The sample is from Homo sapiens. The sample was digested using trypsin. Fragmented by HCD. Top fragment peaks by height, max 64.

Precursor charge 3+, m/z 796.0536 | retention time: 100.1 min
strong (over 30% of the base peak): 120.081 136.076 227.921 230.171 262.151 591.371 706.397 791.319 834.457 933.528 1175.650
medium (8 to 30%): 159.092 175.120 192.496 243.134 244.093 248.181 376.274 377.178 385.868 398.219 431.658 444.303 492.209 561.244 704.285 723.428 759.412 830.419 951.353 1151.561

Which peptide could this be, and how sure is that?
[TMT6plex]-TLFDQVLEFLC[Carbamidomethyl]SPDDDSR (firm)

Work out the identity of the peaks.
120.081	immonium F
175.120	y1
230.171	tag ion
243.134	internal LE
244.093	internal DQ
262.151	y2
377.178	y3
444.303	b2
492.209	y4
591.371	b3
704.285	y6
706.397	b4
791.319	y7
834.457	b5
933.528	b6
951.353	y8
1175.650	b8